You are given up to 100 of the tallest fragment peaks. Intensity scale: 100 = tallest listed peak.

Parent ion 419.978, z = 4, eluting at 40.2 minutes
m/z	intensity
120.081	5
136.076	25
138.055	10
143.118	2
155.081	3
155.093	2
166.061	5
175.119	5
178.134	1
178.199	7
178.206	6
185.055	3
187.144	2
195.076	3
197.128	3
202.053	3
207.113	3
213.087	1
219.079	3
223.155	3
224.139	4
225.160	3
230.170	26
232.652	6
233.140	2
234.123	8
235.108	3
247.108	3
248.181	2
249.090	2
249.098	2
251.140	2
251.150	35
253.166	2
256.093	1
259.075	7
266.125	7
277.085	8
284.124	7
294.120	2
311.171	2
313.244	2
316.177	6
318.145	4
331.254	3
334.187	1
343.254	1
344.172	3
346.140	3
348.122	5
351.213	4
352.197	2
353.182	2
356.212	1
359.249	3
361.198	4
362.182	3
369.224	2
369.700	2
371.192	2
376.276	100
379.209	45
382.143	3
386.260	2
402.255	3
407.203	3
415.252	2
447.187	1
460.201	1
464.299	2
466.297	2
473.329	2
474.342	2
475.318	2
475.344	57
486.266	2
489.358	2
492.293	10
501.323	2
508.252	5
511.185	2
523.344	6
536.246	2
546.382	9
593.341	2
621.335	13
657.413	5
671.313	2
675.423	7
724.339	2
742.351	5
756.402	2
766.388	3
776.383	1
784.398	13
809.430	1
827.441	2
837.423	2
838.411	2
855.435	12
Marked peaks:
376.276 y1
475.344 y2
379.209 b3
251.150 b2
230.170 whole tag
136.076 Imm-Y
621.335 b5
784.398 b6
855.435 b7
492.293 b4
546.382 y3
277.085 internal-M(ox)E
675.423 y4
266.125 internal-HQ
259.075 internal-M(ox)E-H2O
348.122 internal-AM(ox)E
508.252 internal-HQIE
657.413 y4-H2O
351.213 a3
361.198 b3-H2O
207.113 internal-YA-CO
359.249 y1-NH3
382.143 internal-YAM(ox)
223.155 a2
235.108 internal-YA
362.182 b3-NH3
219.079 internal-AM(ox)
766.388 b6-H2O
371.192 internal-QIE
249.090 internal-M(ox)E-CO
838.411 b7-NH3
756.402 a6
837.423 b7-H2O
827.441 a7
511.185 internal-EYAM(ox)
464.299 a4
311.171 b5²⁺
233.140 b2-H2O
593.341 a5
353.182 internal-QIE-H2O
447.187 internal-M(ox)EAV
Hits:
  IHQIEYAM(ox)EAVK(tmt)	99%
Theoretical neutral mass: 1675.8806 Da; Intensity explained: 72%; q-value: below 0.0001; Taxon: Mus musculus; Observed mass: 1675.883 Da

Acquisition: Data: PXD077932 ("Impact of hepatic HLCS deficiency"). The analysed material came from Mus musculus. The sample: run type: fraction series; material: liver; genotype: Hlcs floxed; time: 24 h fasted; tmt mix: eGFP-injected control and iCre-injected Hlcs liver knockout; fraction: 21. Digestion: trypsin. The spectra come from Orbitrap Fusion Lumos, and fragmentation was by HCD.